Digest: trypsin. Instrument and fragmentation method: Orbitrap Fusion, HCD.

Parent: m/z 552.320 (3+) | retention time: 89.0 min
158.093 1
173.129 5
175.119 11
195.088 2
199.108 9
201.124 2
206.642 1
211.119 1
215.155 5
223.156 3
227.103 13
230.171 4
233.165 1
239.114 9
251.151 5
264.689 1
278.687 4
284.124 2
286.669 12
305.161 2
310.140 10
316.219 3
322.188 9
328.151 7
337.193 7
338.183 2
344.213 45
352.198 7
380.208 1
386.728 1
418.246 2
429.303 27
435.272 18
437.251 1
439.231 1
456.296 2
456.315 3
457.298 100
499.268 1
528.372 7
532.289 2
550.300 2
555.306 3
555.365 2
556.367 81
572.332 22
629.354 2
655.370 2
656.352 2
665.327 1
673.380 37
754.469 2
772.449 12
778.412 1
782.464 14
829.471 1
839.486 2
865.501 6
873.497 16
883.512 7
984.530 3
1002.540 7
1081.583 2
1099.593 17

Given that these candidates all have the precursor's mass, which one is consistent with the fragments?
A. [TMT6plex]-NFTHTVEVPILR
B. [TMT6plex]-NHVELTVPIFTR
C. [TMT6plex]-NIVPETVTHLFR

C fits best.

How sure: confident, 99%
Peak annotations: 158.093 (y_1-NH3); 173.129 (int(TV-CO)); 175.119 (y_1); 199.108 (int(PE-CO)); 201.124 (int(TV)); 211.119 (int(TH-CO)); 223.156 (int(HL-CO)); 227.103 (int(PE)); 230.171 (intact tag); 239.114 (int(TH)); 251.151 (int(HL)); 286.669 (y_4^2); 305.161 (y_2-NH3); 310.140 (int(PET-H2O)); 316.219 (a_1); 322.188 (y_2); 328.151 (int(PET)); 337.193 (y_5^2); 338.183 (int(VTH)); 344.213 (b_1); 352.198 (int(THL)); 386.728 (y_6^2); 418.246 (y_3-NH3); 429.303 (a_2); 435.272 (y_3); 437.251 (y_7^2); 439.231 (int(TVTH)); 457.298 (b_2); 499.268 (int(THLF)); 528.372 (a_3); 550.300 (y_9^2); 555.306 (y_4-NH3); 556.367 (b_3); 572.332 (y_4); 655.370 (y_5-H2O); 656.352 (y_5-NH3); 665.327 (int(PETVTH)); 673.380 (y_5); 754.469 (a_5); 772.449 (y_6); 782.464 (b_5); 865.501 (b_6-H2O); 873.497 (y_7); 883.512 (b_6); 984.530 (y_8-H2O); 1002.540 (y_8); 1081.583 (y_9-H2O); 1099.593 (y_9)